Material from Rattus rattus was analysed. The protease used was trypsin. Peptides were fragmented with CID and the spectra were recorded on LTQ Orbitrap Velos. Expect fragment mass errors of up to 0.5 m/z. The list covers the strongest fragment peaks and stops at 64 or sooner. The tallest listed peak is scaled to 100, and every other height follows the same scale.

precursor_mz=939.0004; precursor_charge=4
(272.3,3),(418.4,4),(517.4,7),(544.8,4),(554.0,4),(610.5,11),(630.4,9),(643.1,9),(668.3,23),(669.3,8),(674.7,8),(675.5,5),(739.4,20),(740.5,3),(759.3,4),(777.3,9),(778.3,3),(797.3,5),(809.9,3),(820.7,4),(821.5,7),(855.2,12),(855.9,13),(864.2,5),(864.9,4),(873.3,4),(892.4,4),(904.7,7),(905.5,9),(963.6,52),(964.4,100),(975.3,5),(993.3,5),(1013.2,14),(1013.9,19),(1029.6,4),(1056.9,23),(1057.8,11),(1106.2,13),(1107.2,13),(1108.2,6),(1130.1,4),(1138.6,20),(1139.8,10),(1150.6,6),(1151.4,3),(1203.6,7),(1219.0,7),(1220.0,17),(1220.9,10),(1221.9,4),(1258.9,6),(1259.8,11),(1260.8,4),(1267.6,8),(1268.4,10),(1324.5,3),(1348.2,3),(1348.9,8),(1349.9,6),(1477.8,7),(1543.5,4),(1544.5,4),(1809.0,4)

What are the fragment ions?
272.3 -> y2, 668.3 -> y6, 797.3 -> y7, 964.4 -> y14(2+), 643.1 -> y14(3+), 1013.9 -> y15(2+), 1056.9 -> y16(2+), 1138.6 -> y17(2+), 1267.6 -> y19(2+), 418.4 -> b1, 517.4 -> b2, 630.4 -> b3, 777.3 -> b4, 892.4 -> b5, 1348.9 -> b9, 1477.8 -> b10, 739.4 -> b10(2+), 1543.5 -> b21(2+), 1150.6 -> y10-H2O, 610.5 -> b8(2+) or y13(3+), 669.3 -> y6 iso1, 778.3 -> b4 iso1, 1349.9 -> b9 iso1

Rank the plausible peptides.
1. [+304.2054]-IVLFDTLLEEYSVPNK[+304.2054]DNQEEPGLEPR	very high

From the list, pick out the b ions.
b1, b2, b3, b4, b5, b9, b10 and b21.

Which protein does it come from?
CAAX prenyl protease (Zmpste24, A6IS04, Rattus norvegicus), residues 277 to 303.